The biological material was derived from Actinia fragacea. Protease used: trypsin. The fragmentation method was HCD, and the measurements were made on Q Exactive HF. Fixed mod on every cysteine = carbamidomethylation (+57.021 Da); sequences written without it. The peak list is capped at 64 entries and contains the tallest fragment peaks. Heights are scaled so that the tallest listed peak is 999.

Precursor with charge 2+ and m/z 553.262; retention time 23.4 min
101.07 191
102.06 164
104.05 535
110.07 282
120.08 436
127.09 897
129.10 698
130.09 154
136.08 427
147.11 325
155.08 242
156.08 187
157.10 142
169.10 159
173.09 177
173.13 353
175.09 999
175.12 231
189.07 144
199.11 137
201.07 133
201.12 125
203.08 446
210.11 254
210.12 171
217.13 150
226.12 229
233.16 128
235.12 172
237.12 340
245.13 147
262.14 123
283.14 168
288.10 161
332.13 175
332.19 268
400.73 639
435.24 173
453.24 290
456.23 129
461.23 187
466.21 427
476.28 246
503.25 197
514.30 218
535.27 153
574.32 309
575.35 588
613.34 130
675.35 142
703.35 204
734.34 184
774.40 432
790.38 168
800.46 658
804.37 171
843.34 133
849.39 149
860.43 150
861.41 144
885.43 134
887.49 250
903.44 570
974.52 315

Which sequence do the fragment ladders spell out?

Given a precursor m/z of 553.262 and a charge of 2+, the neutral mass equals 1104.509 Da.

Reading the y ions from the C-terminus, with water plus a proton (19.018) as the start:
y1 147.11: +128.09 = K
y3 332.19: +185.08 = a gap that may be A + N, or G + Q (this step gives no order)
y4 461.23: +129.04 = E
y5 574.32: +113.09 = L/I
y6 703.35: +129.03 = E
y7 774.40: +71.05 = A
y8 903.44: +129.04 = E
Delta (MH+ - last y): 202.08 = a gap that may be A + M, or D + S, or T + T (this step gives no order)

b ladder as read from the N-terminus, with a proton (1.007) as the base:
b2 203.08: +202.07 = a gap that may be A + M, or D + S (this step gives no order)
b3 332.13: +129.05 = E

From these steps alone: (202.07 Da)EAELE(185.08 Da)K. L is written for L/I.

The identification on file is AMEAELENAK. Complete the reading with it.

202.07 Da is AM, whose residues add up to 202.078.
185.08 Da is NA, whose residues add up to 185.080.
The whole peptide comes to 1104.512 Da, against 1104.509 measured.

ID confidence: near certain
Fragment annotation:
m/z 175.09: a2
m/z 129.10: y1-H2O
m/z 903.44: y8
m/z 104.05: imm. M
m/z 203.08: b2
m/z 774.40: y7
m/z 147.11: y1
m/z 574.32: y5
m/z 332.19: y3
m/z 703.35: y6
m/z 461.23: y4
m/z 332.13: b3
m/z 102.06: imm. E
m/z 130.09: y1-NH3
m/z 885.43: y8-H2O
m/z 201.12: y2-NH3